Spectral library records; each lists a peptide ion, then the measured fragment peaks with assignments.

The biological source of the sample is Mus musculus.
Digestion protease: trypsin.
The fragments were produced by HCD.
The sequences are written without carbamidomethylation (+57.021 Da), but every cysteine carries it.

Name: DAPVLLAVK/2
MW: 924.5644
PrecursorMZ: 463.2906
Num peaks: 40
123.519 9
123.529 8
123.989 44
129.103 24 y1-H2O+
130.086 15 y1-NH3+
136.076 59
147.112 28 y1+
151.289 8
159.076 56 a2+
159.090 21
169.134 67
173.427 27
173.446 53
176.018 12
178.053 41
186.611 12
187.071 13 b2+
197.128 42
211.009 36
227.176 12
246.180 16 y2+
249.161 24
298.213 37 internal-LLA
310.213 41 internal-PVL
317.217 23 y3+
342.019 23
359.030 12
360.029 35
369.286 12
370.259 54 y7++
397.283 24
423.300 17
430.302 26 y4+
494.334 32 internal-PVLLA
543.386 100 y5+
615.340 18
616.532 13
642.452 65 y6+
739.507 42 y7+
867.013 13
Conf.: near certain, 99%

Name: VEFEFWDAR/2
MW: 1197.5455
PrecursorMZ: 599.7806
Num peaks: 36
120.080 26 imm(F)
129.102 12
136.076 21
141.173 7
151.654 7
159.076 9
173.433 89
173.452 22
175.119 23 y1+
187.072 13
187.143 9
189.199 9
189.519 8
200.812 10
201.124 40 a2+
204.021 10
229.119 51 b2+
244.094 47
246.155 56 y2+
249.123 23 internal-EF-CO
277.118 26 internal-EF
315.167 20
343.161 18
398.219 10
515.581 10
547.267 20 y4+
565.076 12
591.552 10
671.421 50
694.330 81 y5+
742.462 78
757.445 17
823.368 46 y6+
855.541 96
970.445 100 y7+
1099.498 15 y8+
Conf.: near certain, 99%

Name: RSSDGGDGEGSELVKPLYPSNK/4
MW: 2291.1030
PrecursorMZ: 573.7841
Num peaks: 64
127.049 7
129.054 11
129.102 30 y1-H2O+
131.070 22
149.081 14
159.091 9
173.129 10
173.430 30
173.449 23
189.086 8
201.124 9
205.107 13
223.117 12
228.167 8
237.529 7
241.130 10
244.129 10 y2-NH3+
251.910 9
261.157 15 y2+
274.103 13 internal-EGS
279.145 7
284.087 13
312.156 21 internal-SEL-H2O
330.168 23 internal-SEL
335.095 9
353.107 13
371.191 10
391.192 9
438.128 13
445.240 48 y4+
446.199 28 b4+
456.137 62
462.163 12
462.232 100
487.586 8
502.303 10 internal-KPLY
503.216 19 b5+
509.201 44
527.210 23
530.255 19
555.207 9
560.245 36 b6+
596.248 8
604.329 12
608.302 16 y5+
638.512 8
674.389 37
675.267 37 b7+
677.285 10
705.384 46
716.400 27 y13++
731.408 38
732.290 20 b8+
818.453 76 y7+
846.428 22
890.367 14
929.493 10 y8-NH3+
946.546 16 y8+
947.508 46
948.525 13
961.409 17
1031.365 9
1034.553 53
1035.542 22
Conf.: near certain, 99%

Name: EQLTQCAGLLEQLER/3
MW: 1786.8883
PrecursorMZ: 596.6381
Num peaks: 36
124.070 7
124.185 9
129.066 6 internal-AG
133.043 7 imm(C(cam))
134.171 6
138.129 6
141.163 8
159.076 11
160.800 6
173.428 39
173.448 50
175.119 18 y1+
215.138 8 internal-LT
240.097 19 b2-H2O+
243.132 14 internal-LE
258.107 8 b2+
288.121 10
299.363 8
304.159 12 y2+
353.183 17 b3-H2O+
371.195 9 b3+
417.244 17 y3+
436.220 14
454.234 14 b4-H2O+
545.306 53 y4+
607.384 14
656.337 14 y5-H2O+
674.346 100 y5+
678.417 12
787.430 86 y6+
792.469 18
905.553 19
957.539 64 y8+
1028.565 22 y9+
1032.170 10
1674.101 10
Conf.: near certain, 99%

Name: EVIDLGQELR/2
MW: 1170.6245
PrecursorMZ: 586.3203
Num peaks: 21
120.080 8
128.929 6
136.074 10
158.189 6
173.443 80
175.119 20 y1+
175.655 7
183.113 19
200.140 13
201.124 73 a2+
211.109 13 b2-H2O+
229.118 46 b2+
275.015 9
288.203 20 y2+
417.242 9 y3+
545.297 8
602.328 71 y5+
715.410 69 y6+
830.437 100 y7+
851.440 10
943.522 63 y8+
Conf.: near certain, 99%